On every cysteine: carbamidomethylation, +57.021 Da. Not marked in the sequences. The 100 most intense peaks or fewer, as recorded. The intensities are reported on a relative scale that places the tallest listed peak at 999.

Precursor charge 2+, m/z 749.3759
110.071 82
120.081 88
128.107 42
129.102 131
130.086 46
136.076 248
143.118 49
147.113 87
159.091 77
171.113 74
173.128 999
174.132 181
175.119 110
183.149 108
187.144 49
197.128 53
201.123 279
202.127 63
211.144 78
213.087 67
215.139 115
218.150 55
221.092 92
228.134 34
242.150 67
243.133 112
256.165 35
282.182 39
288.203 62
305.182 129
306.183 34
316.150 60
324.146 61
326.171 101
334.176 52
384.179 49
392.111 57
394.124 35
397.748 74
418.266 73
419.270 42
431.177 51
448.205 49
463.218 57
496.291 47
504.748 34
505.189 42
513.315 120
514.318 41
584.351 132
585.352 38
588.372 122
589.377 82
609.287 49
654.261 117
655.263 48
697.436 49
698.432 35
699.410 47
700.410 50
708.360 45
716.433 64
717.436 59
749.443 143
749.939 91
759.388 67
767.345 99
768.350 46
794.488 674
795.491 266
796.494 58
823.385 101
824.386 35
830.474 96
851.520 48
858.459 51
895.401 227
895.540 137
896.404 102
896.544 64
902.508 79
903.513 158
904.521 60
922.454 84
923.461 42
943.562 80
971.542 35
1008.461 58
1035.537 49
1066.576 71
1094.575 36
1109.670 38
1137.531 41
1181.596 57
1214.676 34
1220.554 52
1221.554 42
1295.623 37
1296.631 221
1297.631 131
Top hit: YGLELVDVSDLM(ox)K
How sure: 90%
Modified residues: oxidation on M12
Formula: C66H108N14O23S
Matched intensity: 14%
Cleavages seen: 8 of 12
Order not shown by the fragments: Y1-G2, S9-M12
Labelled peaks: [(129.102, "y1-H2O"), (130.086, "y1-NH3"), (136.076, "Imm-Y"), (147.113, "y1"), (221.092, "b2"), (334.176, "b3"), (463.218, "b4"), (609.287, "y5"), (708.360, "y6"), (759.388, "y7-CH4SO"), (823.385, "y7"), (824.386, "y7 13C"), (858.459, "y8-CH4SO"), (922.454, "y8"), (923.461, "y8 13C"), (971.542, "y9-CH4SO"), (1035.537, "y9")]
Looks chimeric with: TVDDYWQGLLSAK/2 at m/z 748.37, with b2 201.123, y2 218.150, y3 305.182, b3 316.150, y4 418.266, b4 431.177, y6 588.372, y7 716.433, y8 902.508, y11 1295.623

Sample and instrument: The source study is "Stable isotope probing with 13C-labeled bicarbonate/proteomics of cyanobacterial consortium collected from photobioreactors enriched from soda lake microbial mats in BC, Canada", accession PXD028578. Stable isotope probing with 13C-bicarbonate combined with metaproteomics was used to follow carbon transfer from the cyanobacterium Candidatus Phormidium alkaliphilum to heterotrophic members of an alkaliphilic soda-lake consortium. Cultures from a stirred photobioreactor received 2% 13C bicarbonate under a 16:8 h light:dark cycle. Samples were taken initially and at the end of each day and night over two days. The sample: organism: cyanobacterial consortium (Candidatus Phormidium alkaliphilum with heterotrophic bacteria); material: cell pellet; treatment: 13C-bicarbonate (2% 13C); setting: stirred photobioreactor, 16:8 h light:dark. Peptides were generated by digestion with trypsin. Fragmentation: HCD; instrument: Q Exactive.